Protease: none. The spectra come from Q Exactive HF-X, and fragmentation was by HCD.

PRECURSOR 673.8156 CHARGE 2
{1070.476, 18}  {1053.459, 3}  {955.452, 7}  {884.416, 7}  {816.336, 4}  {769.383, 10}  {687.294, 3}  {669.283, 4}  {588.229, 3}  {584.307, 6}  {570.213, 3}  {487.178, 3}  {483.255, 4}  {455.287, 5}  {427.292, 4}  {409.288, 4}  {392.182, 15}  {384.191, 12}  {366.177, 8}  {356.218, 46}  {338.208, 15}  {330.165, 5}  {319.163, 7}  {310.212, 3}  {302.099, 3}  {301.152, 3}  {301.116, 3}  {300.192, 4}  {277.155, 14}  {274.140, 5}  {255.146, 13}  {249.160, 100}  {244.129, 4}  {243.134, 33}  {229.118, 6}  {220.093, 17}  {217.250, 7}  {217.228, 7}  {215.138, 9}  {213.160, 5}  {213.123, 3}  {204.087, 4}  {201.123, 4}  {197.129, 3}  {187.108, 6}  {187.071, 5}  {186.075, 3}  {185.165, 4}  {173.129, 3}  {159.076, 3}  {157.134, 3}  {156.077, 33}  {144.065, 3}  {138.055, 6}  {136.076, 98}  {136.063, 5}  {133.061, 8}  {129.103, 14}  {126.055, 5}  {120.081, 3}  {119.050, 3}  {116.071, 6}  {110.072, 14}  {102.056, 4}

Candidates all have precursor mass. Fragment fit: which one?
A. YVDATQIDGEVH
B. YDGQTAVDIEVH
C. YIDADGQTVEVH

Choice C (YIDADGQTVEVH).

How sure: 99%
Peak identities: 249.160 is a2, 136.076 is Y immonium, 156.077 is y1, 1070.476 is y10, 392.182 is b3, 110.072 is H immonium, 277.155 is b2, 255.146 is y2, 384.191 is y3, 769.383 is y7, 366.177 is y3-H2O, 884.416 is y8, 955.452 is y9, 584.307 is y5, 229.118 is int ID, 187.071 is int DA, 330.165 is int TVE, 483.255 is y4, 102.056 is E immonium, 201.123 is int TV, 173.129 is int TV-CO, 159.076 is int DA-CO, 302.099 is int DAD, 301.116 is int DGQ, 1053.459 is y10-NH3